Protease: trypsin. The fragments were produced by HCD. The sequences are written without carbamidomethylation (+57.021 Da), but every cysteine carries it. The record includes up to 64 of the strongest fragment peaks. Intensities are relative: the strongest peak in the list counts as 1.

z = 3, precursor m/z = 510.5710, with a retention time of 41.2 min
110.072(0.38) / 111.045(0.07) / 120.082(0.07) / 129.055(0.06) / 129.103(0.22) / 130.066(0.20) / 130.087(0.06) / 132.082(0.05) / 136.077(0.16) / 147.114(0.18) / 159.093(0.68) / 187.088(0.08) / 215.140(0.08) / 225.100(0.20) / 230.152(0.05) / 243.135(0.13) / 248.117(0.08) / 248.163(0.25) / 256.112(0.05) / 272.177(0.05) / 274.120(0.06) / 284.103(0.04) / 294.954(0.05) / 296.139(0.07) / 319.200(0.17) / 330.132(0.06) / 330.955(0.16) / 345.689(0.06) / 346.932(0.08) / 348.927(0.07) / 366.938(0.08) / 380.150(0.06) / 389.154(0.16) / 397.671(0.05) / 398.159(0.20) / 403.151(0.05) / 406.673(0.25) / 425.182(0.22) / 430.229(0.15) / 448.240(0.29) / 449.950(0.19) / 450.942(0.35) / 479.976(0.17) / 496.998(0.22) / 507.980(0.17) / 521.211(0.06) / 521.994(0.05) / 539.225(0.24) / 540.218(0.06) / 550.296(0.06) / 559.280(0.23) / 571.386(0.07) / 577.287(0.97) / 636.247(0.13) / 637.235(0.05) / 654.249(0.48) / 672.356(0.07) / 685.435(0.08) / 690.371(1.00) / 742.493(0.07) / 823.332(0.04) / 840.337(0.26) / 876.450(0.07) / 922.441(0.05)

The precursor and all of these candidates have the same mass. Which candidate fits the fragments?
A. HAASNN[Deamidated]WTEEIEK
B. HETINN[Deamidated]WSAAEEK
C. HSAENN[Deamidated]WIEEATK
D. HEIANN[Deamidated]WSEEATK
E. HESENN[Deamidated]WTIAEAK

C - HSAENN[Deamidated]WIEEATK. Matched b and y ions: 1 for A, 1 for B, 14 for C, 5 for D and 1 for E.

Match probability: 0.95
Also possible: HSAEN[Deamidated]NWIEEATK (0.05)
Peak annotations for the first candidate:
147.114 → y_1
248.163 → y_2
319.200 → y_3
448.240 → y_4
577.287 → y_5
690.371 → y_6
345.689 → y_6 2+
876.450 → y_7
225.100 → b_2
296.139 → b_3
425.182 → b_4
539.225 → b_5
654.249 → b_6
840.337 → b_7
129.103 → y_1-H2O
130.087 → y_1-NH3
230.152 → y_2-H2O
430.229 → y_4-H2O
559.280 → y_5-H2O
672.356 → y_6-H2O
521.211 → b_5-H2O
636.247 → b_6-H2O
215.140 → internal IE-CO
243.135 → internal IE
330.132 → internal EEA
110.072 → H immonium
159.093 → W immonium